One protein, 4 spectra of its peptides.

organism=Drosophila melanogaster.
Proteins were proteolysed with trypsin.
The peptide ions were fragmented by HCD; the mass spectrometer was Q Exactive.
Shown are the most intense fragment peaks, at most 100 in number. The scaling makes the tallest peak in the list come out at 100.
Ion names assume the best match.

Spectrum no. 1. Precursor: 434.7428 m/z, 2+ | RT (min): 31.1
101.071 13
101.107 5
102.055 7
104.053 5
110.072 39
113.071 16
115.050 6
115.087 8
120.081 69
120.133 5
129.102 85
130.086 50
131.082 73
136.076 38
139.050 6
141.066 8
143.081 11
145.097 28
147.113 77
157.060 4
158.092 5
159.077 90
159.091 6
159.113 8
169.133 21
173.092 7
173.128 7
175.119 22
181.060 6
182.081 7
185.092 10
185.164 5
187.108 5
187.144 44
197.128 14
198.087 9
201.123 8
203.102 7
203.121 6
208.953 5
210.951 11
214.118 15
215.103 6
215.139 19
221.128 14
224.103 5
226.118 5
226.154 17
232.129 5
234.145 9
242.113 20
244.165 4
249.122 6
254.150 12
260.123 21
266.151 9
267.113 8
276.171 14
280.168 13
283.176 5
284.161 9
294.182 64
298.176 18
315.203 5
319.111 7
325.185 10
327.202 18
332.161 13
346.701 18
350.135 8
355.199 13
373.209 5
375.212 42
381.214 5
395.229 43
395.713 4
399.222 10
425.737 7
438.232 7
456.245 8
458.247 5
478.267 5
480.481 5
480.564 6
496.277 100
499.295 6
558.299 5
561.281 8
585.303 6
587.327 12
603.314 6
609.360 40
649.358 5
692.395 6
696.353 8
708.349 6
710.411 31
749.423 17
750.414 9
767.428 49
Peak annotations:
y1+ 147.11
y2+ 294.18
y3+ 395.23
y4+ 496.28
y5+ 609.36
y6+ 710.41
y7+ 767.43
b2+ 159.08
b3+ 260.12
b4+ 373.21
y1-H2O+ 129.10
y1-NH3+ 130.09
y2-H2O+ 276.17
y4-H2O+ 478.27
y6-H2O+ 692.40
y6-H2O++ 346.70
y7-H2O+ 749.42
y7-H2O++ 375.21
b2-H2O+ 141.07
b3-H2O+ 242.11
b4-H2O+ 355.20
b5-H2O+ 456.25
a2+ 131.08
a3+ 232.13
prec-H2O++ 425.74
internal TT-H2O 185.09
internal TI-CO 187.14
internal TI-H2O 197.13
internal TT 203.10
internal TI 215.14
internal TF-CO 221.13
internal TF 249.12
imm(K) 101.11
imm(F) 120.08
ID: TGTITTFK
Est. probability: 99%
Alternative assignments: none in contention

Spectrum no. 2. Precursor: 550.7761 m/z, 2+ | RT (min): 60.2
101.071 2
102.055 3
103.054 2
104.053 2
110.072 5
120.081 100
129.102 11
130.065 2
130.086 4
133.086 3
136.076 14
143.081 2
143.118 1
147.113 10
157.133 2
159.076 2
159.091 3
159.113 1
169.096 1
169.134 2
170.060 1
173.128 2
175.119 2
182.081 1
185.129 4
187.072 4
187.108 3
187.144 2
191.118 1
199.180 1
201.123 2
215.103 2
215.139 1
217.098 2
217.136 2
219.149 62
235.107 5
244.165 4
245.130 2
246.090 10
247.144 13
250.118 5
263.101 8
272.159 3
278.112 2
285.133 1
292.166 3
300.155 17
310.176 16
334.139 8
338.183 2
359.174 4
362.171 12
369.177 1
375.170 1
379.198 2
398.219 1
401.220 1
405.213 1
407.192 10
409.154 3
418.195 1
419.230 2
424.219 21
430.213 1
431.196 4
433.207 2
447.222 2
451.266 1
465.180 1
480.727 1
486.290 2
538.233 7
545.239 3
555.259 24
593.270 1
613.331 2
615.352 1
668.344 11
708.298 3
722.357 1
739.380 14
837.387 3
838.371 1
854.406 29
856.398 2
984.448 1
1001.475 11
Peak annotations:
y1+ 147.11
y2+ 310.18
y3+ 424.22
y4+ 555.26
y5+ 668.34
y6+ 739.38
y7+ 854.41
y8+ 1001.48
b2+ 247.14
b3+ 362.17
b4+ 433.21
y1-H2O+ 129.10
y1-NH3+ 130.09
y2-H2O+ 292.17
y3-NH3+ 407.19
y4-NH3+ 538.23
y6-NH3+ 722.36
y7-NH3+ 837.39
y8-NH3+ 984.45
a2+ 219.15
a4+ 405.21
internal AI-CO 157.13
internal DA-CO 159.08
internal AI 185.13
internal DA 187.07
internal IM-CO 217.14
internal FD-CO 235.11
internal IM 245.13
internal MN 246.09
internal NY-CO 250.12
internal FD 263.10
internal NY 278.11
internal DAI 300.16
internal FDA 334.14
internal IMN 359.17
internal MNY 409.15
internal AIMN 430.21
internal DAIM 431.20
internal FDAI 447.22
imm(M) 104.05
imm(F) 120.08
imm(Y) 136.08
ID: VFDAIMNYK
Est. probability: 99%
Alternative assignments: none in contention

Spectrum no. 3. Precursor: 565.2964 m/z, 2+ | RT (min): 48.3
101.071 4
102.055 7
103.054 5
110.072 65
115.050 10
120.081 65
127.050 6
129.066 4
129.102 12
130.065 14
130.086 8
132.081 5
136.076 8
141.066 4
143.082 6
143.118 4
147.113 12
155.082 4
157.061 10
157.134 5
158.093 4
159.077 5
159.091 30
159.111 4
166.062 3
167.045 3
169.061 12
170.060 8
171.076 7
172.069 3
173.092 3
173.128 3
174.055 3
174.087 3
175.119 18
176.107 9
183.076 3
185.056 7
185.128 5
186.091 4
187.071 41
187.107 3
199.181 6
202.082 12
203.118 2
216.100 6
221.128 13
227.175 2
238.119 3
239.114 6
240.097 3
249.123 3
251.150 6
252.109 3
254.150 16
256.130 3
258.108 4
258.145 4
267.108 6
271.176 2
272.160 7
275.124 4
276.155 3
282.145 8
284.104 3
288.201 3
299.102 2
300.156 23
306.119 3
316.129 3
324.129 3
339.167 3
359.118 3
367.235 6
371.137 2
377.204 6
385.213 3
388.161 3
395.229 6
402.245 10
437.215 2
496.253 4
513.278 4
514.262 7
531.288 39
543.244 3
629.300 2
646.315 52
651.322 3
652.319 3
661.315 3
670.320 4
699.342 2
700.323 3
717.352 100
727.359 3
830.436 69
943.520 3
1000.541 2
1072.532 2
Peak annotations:
y1+ 175.12
y2+ 288.20
y3+ 402.25
y4+ 531.29
y5+ 646.32
y6+ 717.35
y7+ 830.44
y8+ 943.52
y9+ 1000.54
b2+ 187.07
b3+ 300.16
y1-NH3+ 158.09
y2-NH3+ 271.18
y4-H2O+ 513.28
y4-NH3+ 514.26
y6-H2O+ 699.34
y6-NH3+ 700.32
b2-H2O+ 169.06
b3-H2O+ 282.15
b4-H2O+ 395.23
a1+ 102.06
a2+ 159.08
a3+ 272.16
internal LA-CO 157.13
internal LA 185.13
internal IL-CO 199.18
internal IL 227.18
internal DEN 359.12
ID: EGILADENLR
Est. probability: 99%
Alternative assignments: none in contention

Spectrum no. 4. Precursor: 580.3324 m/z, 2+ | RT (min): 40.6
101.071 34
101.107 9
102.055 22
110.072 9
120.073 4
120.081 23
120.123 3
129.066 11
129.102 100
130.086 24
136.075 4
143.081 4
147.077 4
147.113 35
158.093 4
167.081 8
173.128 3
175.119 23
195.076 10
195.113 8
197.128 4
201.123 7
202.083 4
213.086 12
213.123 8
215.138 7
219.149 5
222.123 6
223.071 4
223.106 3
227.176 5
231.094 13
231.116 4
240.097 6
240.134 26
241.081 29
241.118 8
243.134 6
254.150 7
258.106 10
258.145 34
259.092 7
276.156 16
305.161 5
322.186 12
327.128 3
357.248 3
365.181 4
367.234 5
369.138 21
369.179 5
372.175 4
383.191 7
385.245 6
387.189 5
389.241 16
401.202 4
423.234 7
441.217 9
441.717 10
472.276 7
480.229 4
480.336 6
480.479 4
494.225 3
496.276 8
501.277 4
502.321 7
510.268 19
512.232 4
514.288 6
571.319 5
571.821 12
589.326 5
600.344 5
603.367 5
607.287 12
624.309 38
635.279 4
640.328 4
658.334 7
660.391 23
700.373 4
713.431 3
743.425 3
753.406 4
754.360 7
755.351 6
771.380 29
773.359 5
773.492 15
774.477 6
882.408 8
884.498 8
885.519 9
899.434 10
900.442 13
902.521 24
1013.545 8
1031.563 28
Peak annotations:
y1+ 147.11
y2+ 276.16
y3+ 389.24
y4+ 502.32
y5+ 603.37
y6+ 660.39
y7+ 773.49
y8+ 902.52
y9+ 1031.56
b2+ 258.15
b3+ 387.19
b6+ 658.33
b8+ 884.50
b9+ 1013.55
y1-H2O+ 129.10
y1-NH3+ 130.09
y6-NH3++ 322.19
b2-H2O+ 240.13
b2-NH3+ 241.12
b3-H2O+ 369.18
b6-H2O+ 640.33
b7-H2O+ 753.41
a1+ 101.11
prec-H2O++ 571.32
prec-NH3++ 571.82
internal EEI 372.18
internal IGTL 385.25
internal EIGT 401.20
imm(E) 102.06
ID: KEEIGTLLEK
Est. probability: 99%
Alternative assignments: none in contention

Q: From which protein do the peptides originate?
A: Eukaryotic translation elongation factor 2 (eEF2, P13060).

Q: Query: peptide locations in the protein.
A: VFDAIMNYK (286-294), KEEIGTLLEK (295-304), TGTITTFK (468-475), EGILADENLR (675-684).

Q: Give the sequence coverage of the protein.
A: Sequence coverage: 37/844 residues, 4%.